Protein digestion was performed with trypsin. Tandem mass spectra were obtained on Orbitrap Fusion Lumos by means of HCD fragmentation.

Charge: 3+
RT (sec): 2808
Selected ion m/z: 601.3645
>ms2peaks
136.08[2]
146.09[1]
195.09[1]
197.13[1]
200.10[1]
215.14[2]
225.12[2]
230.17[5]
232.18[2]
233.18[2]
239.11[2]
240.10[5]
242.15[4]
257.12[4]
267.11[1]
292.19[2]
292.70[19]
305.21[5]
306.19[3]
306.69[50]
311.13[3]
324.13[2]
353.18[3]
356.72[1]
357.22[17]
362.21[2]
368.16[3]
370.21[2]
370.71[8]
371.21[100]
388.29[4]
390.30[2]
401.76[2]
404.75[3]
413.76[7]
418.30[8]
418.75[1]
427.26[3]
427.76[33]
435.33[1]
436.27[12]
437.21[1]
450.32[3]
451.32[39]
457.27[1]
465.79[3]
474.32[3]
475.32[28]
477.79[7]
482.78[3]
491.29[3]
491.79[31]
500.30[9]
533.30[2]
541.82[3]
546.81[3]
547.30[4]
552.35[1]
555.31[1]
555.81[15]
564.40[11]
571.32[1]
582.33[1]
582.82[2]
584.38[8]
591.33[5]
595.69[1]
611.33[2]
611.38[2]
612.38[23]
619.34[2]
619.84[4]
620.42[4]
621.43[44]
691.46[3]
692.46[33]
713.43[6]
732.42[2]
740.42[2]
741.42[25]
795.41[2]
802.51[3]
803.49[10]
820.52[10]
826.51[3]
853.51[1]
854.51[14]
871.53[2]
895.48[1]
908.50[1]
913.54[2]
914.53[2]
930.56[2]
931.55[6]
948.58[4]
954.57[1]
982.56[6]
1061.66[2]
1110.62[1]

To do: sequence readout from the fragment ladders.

The uncharged mass of the precursor at m/z 601.3645 (3+) is 1801.072 Da.

Reading from the C-terminal end, the y series starts at water plus a proton (19.018):
y1 451.32: +432.30 = K(+304.21)
y2 564.40: +113.08 = L/I
y3 621.43: +57.03 = G
y4 692.46: +71.03 = A
y5 820.52: +128.06 = Q
y6 948.58: +128.06 = Q
y7 1061.66: +113.08 = L/I
Last y ion to MH+: 740.42 = unidentified residues

From the N-terminus, the b series, with one proton (1.007) as its origin:
b1 418.30: +417.29 = L/I with the terminal +304.21
b2 475.32: +57.02 = G
b3 612.38: +137.06 = H
b4 741.42: +129.04 = E
b5 854.51: +113.09 = L/I
b6 982.56: +128.05 = Q
b7 1110.62: +128.06 = Q

(tmtpro)-LGHELQQAGLK(tmtpro) is the matched peptide, and its calculated mass is 1801.071 Da. Note that the steps do not separate L from I.

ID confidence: 0.99
Peak annotations:
| m/z | ion |
|---|---|
| 195.09 | internal-GH |
| 200.10 | internal-QA |
| 239.11 | internal-HE-28 |
| 242.15 | internal-LQ |
| 257.12 | internal-QQ |
| 267.11 | internal-HE |
| 305.21 | intact tag |
| 306.69 | b_3^2 |
| 324.13 | internal-GHE |
| 362.21 | b_4-18^2 |
| 370.21 | internal-LQQ |
| 371.21 | b_4^2 |
| 390.30 | a_1 |
| 418.30 | b_1 |
| 418.75 | b_5-18^2 |
| 427.76 | b_5^2 |
| 437.21 | internal-GHEL |
| 451.32 | y_1 |
| 475.32 | b_2 |
| 482.78 | b_6-18^2 |
| 491.79 | b_6^2 |
| 546.81 | b_7-18^2 |
| 547.30 | b_7-17^2 |
| 555.81 | b_7^2 |
| 564.40 | y_2 |
| 582.33 | b_8-18^2 |
| 582.82 | b_8-17^2 |
| 584.38 | a_3 |
| 591.33 | b_8^2 |
| 595.69 | p-17^3 |
| 611.33 | b_9-17^2 |
| 612.38 | b_3 |
| 619.84 | b_9^2 |
| 621.43 | y_3 |
| 692.46 | y_4 |
| 713.43 | a_4 |
| 741.42 | b_4 |
| 803.49 | y_5-17 |
| 820.52 | y_5 |
| 826.51 | a_5 |
| 854.51 | b_5 |
| 931.55 | y_6-17 |
| 948.58 | y_6 |
| 954.57 | a_6 |
| 982.56 | b_6 |
| 1061.66 | y_7 |
| 1110.62 | b_7 |